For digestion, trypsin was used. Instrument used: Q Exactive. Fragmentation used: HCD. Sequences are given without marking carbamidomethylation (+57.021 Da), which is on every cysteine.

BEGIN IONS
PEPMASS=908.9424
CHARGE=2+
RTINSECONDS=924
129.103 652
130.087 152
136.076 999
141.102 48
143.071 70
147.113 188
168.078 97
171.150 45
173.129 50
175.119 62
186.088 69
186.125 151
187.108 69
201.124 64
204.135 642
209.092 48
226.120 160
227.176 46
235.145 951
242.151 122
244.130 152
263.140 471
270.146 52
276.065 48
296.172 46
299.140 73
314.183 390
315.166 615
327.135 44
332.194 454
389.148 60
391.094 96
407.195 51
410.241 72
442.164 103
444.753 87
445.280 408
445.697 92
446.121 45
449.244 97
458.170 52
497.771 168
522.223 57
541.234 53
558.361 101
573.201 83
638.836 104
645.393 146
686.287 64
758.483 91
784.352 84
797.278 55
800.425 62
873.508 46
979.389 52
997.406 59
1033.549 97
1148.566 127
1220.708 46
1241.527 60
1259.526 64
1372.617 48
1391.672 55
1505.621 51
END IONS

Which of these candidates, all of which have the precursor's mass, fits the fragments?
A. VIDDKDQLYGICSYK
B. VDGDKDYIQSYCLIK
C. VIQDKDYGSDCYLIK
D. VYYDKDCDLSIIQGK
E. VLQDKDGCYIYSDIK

Answer D: VYYDKDCDLSIIQGK. How many b and y ions match? 1 for A, 1 for B, 1 for C, 17 for D and 1 for E.

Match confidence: confident, 99%
Peak labels: 147.113 = y1, 204.135 = y2, 332.194 = y3, 445.280 = y4, 558.361 = y5, 645.393 = y6, 758.483 = y7, 873.508 = y8, 1033.549 = y9, 1148.566 = y10, 638.836 = y11 2+, 1391.672 = y12, 263.140 = b2, 541.234 = b4, 784.352 = b6, 1259.526 = b10, 1372.617 = b11, 129.103 = y1-H2O, 130.087 = y1-NH3, 186.125 = y2-H2O, 187.108 = y2-NH3, 314.183 = y3-H2O, 315.166 = y3-NH3, 1241.527 = b10-H2O, 235.145 = a2, 173.129 = internal-LS-CO, 186.088 = internal-QG, 201.124 = internal-LS, 227.176 = internal-II, 242.151 = internal-IQ, 244.130 = internal-DK, 276.065 = internal-DC, 299.140 = internal-YY-CO, 327.135 = internal-YY, 389.148 = internal-CDL, 391.094 = internal-DCD, 407.195 = internal-YDK, 442.164 = internal-YYD, 522.223 = internal-YDKD, 136.076 = imm(Y)